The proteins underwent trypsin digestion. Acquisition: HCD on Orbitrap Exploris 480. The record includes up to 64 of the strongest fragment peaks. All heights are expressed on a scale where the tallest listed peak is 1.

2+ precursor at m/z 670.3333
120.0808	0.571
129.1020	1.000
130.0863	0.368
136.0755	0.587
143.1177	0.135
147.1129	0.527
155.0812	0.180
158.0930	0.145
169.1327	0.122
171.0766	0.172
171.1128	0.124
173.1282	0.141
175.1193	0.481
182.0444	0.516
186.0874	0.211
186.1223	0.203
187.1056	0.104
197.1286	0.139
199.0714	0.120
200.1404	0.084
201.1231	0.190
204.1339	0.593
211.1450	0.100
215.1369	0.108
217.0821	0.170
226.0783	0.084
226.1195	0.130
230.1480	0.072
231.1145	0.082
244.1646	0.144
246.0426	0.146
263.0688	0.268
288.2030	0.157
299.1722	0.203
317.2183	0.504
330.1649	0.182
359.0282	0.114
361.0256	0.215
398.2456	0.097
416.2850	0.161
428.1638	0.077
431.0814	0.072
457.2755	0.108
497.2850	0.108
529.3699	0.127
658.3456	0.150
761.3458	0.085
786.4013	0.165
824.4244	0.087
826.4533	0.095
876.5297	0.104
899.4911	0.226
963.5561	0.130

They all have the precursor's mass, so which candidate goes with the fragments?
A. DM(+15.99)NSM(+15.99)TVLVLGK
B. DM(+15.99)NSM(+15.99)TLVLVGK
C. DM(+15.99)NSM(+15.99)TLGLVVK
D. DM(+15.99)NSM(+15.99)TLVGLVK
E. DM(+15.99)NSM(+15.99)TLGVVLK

DM(+15.99)NSM(+15.99)TVLVLGK, listed as A. Count of matched b and y ions: 8 for A, 6 for B, 4 for C, 5 for D and 4 for E.

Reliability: confident, 99%
Marked peaks:
m/z 129.1020: y(1)-18
m/z 130.0863: y(1)-17
m/z 147.1129: y(1)
m/z 186.1223: y(2)-18
m/z 187.1056: y(2)-17
m/z 199.0714: b(2)-64
m/z 204.1339: y(2)
m/z 263.0688: b(2)
m/z 317.2183: y(3)
m/z 416.2850: y(4)
m/z 529.3699: y(5)
m/z 876.5297: y(8)
m/z 963.5561: y(9)